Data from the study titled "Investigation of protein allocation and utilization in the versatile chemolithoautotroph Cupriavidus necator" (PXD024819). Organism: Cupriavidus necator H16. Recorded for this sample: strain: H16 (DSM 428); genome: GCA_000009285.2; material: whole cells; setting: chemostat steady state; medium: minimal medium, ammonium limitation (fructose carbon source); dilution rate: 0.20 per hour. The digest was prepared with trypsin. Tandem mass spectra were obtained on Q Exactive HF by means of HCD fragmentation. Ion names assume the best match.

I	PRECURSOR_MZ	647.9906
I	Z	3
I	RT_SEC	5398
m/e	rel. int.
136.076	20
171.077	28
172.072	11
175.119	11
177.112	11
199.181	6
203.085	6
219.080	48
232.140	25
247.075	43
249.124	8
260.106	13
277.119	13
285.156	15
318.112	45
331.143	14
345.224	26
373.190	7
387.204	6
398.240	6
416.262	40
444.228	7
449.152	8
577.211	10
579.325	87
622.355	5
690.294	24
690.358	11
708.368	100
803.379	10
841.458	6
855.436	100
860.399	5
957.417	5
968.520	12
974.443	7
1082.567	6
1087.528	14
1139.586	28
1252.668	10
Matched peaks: {"175.12": "y1 +R", "232.14": "y2 +G", "345.22": "y3 +L", "416.26": "y4 +A", "579.33": "y5 +Y", "708.37": "y6 +E", "855.44": "y7 +F", "968.52": "y8 +L", "1082.57": "y9 +N", "1139.59": "y10 +G", "1252.67": "y11 +L", "247.08": "b2 +DM", "318.11": "b3 +A", "449.15": "b4 +M", "577.21": "b5 +Q", "690.29": "b6 +L", "803.38": "b7 +L", "860.40": "b8 +G", "974.44": "b9 +N", "1087.53": "b10 +L", "690.36": "y6-H2O", "957.42": "b9-NH3", "219.08": "a2", "172.07": "internal-GN", "203.09": "internal-MA", "249.12": "internal-FE-CO", "260.11": "internal-MQ", "277.12": "internal-FE", "285.16": "internal-LGN", "331.14": "internal-AMQ", "373.19": "internal-MQL", "398.24": "internal-LLGN", "444.23": "internal-AMQL", "136.08": "Imm-Y"}
Sequence: DMAMQLLGNLFEYALGR, almost certain, 99%
PTMs: none
Calculated mass: 1940.9488 Da
Mass error: +0.6 ppm
Bond coverage: 15 of 16
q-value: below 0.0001